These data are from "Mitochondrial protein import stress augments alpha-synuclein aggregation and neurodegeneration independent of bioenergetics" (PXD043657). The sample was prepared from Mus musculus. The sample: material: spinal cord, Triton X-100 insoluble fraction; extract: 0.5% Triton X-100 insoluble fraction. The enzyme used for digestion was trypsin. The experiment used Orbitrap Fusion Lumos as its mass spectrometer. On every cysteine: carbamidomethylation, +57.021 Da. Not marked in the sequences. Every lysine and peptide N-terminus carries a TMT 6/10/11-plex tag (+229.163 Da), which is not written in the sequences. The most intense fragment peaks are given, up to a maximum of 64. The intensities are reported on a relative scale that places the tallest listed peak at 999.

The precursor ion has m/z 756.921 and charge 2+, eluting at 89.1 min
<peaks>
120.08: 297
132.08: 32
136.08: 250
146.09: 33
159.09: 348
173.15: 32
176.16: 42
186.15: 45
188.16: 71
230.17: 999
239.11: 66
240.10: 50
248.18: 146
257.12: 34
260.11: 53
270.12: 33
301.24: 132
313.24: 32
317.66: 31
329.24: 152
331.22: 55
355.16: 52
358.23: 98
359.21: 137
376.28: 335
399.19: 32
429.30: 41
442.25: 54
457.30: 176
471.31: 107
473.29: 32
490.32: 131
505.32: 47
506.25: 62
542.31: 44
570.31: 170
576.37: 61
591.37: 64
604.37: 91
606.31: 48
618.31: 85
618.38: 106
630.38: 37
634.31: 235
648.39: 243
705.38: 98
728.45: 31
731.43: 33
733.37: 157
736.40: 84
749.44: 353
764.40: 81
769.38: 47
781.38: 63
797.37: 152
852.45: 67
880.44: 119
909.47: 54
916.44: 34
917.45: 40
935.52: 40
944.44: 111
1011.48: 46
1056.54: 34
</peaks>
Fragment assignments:
y1 +K	376.28
y2 +E	505.32
y4 +PF	749.44
y5 +C	909.47
y6 +F	1056.54
b1 +V	329.24
b2 +Q	457.30
b3 +F	604.37
b4 +C	764.40
y4-H2O	731.43
a1	301.24
a2	429.30
a3	576.37
a4	736.40
Imm-F	120.08
whole tag	230.17
Interpretation: VQFCPFEK - 0.99
Modifications: only the fixed ones
Formula: C65[13C]8H111N13[15N]2O17S
Explained intensity: 42%
Bond coverage: 6 of 7
Protein match: Large ribosomal subunit protein mL53 (Mrpl53, Q9D1H8)
Position in protein: 18-25
Taxon: Mus musculus
Residues the ladder does not order: P5-F6
Likely interfering peptide: EM(ox)QYFMQQWTGTNK (3+), giving y2 490.32, b2 506.25, y3 591.37, b3 634.31, y4 648.39, b4 797.37, y6 935.52, b5 944.44